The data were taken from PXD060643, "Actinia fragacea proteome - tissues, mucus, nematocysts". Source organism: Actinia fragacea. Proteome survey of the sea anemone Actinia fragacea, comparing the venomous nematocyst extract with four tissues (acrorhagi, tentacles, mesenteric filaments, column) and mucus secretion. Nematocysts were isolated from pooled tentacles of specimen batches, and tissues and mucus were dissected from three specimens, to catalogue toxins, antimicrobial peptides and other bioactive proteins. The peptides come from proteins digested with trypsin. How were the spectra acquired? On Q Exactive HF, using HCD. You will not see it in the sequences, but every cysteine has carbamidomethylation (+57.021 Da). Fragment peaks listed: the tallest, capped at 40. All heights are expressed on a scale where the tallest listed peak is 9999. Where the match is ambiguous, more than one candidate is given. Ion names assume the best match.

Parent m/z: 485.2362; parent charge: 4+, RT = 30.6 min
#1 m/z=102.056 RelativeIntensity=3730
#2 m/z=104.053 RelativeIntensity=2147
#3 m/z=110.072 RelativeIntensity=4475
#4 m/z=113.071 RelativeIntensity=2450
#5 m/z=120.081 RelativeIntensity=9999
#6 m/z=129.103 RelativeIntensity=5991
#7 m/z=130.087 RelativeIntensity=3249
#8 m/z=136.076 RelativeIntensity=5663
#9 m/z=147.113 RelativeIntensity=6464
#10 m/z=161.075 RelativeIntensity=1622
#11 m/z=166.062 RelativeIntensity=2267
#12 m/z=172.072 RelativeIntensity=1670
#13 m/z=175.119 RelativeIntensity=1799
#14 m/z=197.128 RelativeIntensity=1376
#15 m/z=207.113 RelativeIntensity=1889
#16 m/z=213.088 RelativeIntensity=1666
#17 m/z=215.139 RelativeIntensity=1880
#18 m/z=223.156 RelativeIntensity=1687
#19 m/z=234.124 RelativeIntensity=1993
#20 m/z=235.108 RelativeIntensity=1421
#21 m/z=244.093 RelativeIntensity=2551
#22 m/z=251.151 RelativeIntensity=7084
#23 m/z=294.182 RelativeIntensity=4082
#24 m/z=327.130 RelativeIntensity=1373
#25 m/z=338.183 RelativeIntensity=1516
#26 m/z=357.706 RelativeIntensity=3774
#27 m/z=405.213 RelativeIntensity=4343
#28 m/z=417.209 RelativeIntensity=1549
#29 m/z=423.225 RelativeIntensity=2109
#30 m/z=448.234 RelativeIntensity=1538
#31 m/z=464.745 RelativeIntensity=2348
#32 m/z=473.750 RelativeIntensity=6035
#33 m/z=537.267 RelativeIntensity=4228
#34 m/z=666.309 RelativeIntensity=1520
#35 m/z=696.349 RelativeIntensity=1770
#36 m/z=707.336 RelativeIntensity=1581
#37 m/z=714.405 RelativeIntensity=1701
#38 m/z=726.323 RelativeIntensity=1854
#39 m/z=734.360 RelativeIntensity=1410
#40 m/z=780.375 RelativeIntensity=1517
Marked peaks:
120.081	imm. F
251.151	b2
147.113	y1
473.750	b9++
129.103	y1-H2O
110.072	imm. H
405.213	y3-NH3
537.267	y4
294.182	y2
357.706	b7++
102.056	imm. E
130.087	y1-NH3
244.093	NE internal
464.745	b9-H2O++
104.053	imm. M
423.225	b8++
714.405	b7
223.156	a2
213.088	PD internal
666.309	y5
327.130	PDN internal
ID: LHGLVGHMTPDNEDQFK (99%)
Modified residues: none; Chemical formula: C84H128N24O27S; Calculated monoisotopic mass: 1936.9101 Da; Precursor mass error: +2.9 ppm; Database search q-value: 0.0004; Protein: Protein disulfide-isomerase (LOC116299976, A0A6P8I7L6); Residues: 1024-1040